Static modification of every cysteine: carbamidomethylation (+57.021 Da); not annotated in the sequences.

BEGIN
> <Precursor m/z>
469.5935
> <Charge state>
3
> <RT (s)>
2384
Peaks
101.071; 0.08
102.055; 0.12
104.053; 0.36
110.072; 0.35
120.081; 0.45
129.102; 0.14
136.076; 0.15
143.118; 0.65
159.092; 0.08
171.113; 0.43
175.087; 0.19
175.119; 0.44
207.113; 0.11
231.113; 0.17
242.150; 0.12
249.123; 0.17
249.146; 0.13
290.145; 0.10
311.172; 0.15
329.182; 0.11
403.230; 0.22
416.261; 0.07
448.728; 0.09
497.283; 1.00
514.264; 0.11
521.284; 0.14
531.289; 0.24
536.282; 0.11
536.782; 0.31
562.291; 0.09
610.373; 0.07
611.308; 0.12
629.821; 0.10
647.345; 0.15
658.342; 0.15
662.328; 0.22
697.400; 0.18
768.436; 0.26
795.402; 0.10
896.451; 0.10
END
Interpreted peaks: {"175.119": "y1 +R", "521.284": "y4 +AFQ", "658.342": "y5 +H", "795.402": "y6 +H", "896.451": "y7 +T", "448.728": "y7^2", "562.291": "y9^2 +NL", "647.345": "y11^2 +GL", "171.113": "b2 +LG", "143.118": "a2", "101.071": "imm(Q)", "110.072": "imm(H)", "120.081": "imm(F)"}
Rank 1: LGLNLTHHAFQR 0.99
Modified residues: none; Chemical formula: C63H99N21O16; Monoisotopic mass: 1405.7579 Da; Precursor error: +0.6 ppm; Bonds covered: 8 of 11; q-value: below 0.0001; Protein match: Lipoprotein (MXAN_6899, Q1CX60); Neutral mass: 1405.759 Da
Likely also present: GIASLPGAPR (2+, m/z 469.77): b3 242.150, b4 329.182, y5 497.283, y7 697.400, y8 768.436

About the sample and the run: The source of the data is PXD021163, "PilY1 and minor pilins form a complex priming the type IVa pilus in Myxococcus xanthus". The sample material stems from Myxococcus xanthus DK 1622. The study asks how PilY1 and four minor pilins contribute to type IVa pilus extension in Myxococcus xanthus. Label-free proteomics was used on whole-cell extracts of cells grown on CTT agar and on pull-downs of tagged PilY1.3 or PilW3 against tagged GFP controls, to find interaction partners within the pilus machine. Digestion was done with trypsin. Data acquired on Q Exactive.